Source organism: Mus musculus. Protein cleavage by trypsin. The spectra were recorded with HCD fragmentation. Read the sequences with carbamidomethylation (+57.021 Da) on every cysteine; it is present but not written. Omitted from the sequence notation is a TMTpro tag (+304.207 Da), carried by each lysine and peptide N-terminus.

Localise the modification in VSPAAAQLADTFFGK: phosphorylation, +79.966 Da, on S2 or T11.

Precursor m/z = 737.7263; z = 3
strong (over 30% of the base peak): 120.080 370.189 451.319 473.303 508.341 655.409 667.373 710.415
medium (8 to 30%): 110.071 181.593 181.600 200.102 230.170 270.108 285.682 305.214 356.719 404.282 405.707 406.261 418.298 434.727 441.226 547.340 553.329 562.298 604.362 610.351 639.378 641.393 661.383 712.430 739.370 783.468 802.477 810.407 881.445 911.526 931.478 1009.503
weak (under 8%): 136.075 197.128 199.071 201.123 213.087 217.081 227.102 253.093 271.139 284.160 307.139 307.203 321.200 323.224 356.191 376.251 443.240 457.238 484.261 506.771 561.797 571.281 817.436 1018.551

VS(ph)PAAAQLADTFFGK, modified at S2. Judged by b4 at 739.370, b5 at 810.407 and b6 at 881.445, the fit is to S2 and not to T11.

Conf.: 0.99
What each peak is:
508.341,y2
655.409,y3
120.080,imm(F)
451.319,y1
473.303,b2-H3PO4
810.407,b5
739.370,b4
712.430,b5-H3PO4
305.214,intact tag
881.445,b6
1009.503,b7
641.393,b4-H3PO4
783.468,b6-H3PO4
911.526,b7-H3PO4
802.477,y4
404.282,b1
571.281,b2
1018.551,y6
271.139,int. AAQ